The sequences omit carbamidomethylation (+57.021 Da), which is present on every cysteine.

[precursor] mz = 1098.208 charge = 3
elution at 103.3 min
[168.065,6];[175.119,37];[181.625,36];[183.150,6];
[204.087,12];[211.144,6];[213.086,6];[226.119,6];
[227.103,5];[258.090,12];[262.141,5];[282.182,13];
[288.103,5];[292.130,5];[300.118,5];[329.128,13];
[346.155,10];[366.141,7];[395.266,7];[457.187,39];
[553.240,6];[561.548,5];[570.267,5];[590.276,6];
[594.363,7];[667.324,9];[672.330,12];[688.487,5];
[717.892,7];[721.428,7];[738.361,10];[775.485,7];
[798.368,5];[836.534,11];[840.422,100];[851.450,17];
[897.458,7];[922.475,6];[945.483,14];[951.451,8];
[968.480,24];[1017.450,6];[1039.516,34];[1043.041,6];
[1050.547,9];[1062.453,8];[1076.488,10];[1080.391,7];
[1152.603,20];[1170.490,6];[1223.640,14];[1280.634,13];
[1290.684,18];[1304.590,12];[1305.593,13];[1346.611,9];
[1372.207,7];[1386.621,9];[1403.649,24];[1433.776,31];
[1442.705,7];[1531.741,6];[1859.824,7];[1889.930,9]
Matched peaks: 175.119 [y1], 183.150 [int(LP-CO)], 211.144 [int(LP)], 226.119 [int(QP)], 258.090 [int(PC)], 282.182 [int(PLA)], 329.128 [int(PCA)], 395.266 [int(PLAI)], 457.187 [int(PCAQ)], 594.363 [int(PLAIAQ)], 667.324 [int(PCAQPL)], 672.330 [y6], 840.422 [y8], 945.483 [y18^2+], 951.451 [y9-NH3], 968.480 [y9], 1039.516 [y10], 1152.603 [y11], 1223.640 [y12], 1304.590 [b11], 1305.593 [b11 13C], 1386.621 [b12-NH3], 1403.649 [b12], 1433.776 [y14], 1859.824 [b16]
Proposed sequence: LDLPFSQEENMVPCAQPLAIAQPAPAEEAR
How sure: 0.90
Formula: C143H226N38O47S2 | Bonds covered: 10 of 29 | Order not fixed by the main ion series: L1-M11, P13-Q16, P17-L18, P23-A24, P25-A29

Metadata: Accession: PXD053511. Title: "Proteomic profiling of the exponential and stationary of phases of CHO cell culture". Source species: Cricetulus griseus. Experimental condition: strain: CHO-K1GS (non-antibody producing); material: cell pellet; medium: CD FortiCHO with 4 mM L-glutamine; treatment: cycloheximide before harvest; dose: 100 µg/ml for 5 min; time: 96 h (exponential phase). For digestion, trypsin was used. Fragmentation: HCD; instrument: Orbitrap Eclipse.